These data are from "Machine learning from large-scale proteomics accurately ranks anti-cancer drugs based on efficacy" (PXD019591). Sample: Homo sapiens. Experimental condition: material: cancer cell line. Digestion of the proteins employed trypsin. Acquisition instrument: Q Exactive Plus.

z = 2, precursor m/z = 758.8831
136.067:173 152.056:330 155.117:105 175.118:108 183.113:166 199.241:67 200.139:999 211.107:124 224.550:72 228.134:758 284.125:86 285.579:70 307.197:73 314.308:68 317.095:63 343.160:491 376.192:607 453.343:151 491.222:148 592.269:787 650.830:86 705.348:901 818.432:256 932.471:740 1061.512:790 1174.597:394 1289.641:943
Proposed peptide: NLDLENLITDSNR - 99%
Chemical formula: C62H105N19O25
Theoretical neutral mass: 1515.7529 Da
Error: -0.8 ppm
Intensity explained: 84%
Cleavages seen: 10 of 12
Source protein: Coatomer subunit gamma-2 (COPG2, Q9UBF2)
Protein positions: 326-338
Protein's organism: Homo sapiens
Precursor neutral mass: 1515.752 Da
Specificity: one end was not made by the enzyme
Order not shown by the fragments: N1-L2, S11-N12
Marked peaks:
y1 175.118
y3 376.192
y4 491.222
y5 592.269
y6 705.348
y7 818.432
y8 932.471
y9 1061.512
y10 1174.597
y11 1289.641
b2 228.134
b3 343.160
b2-NH3 211.107
a2 200.139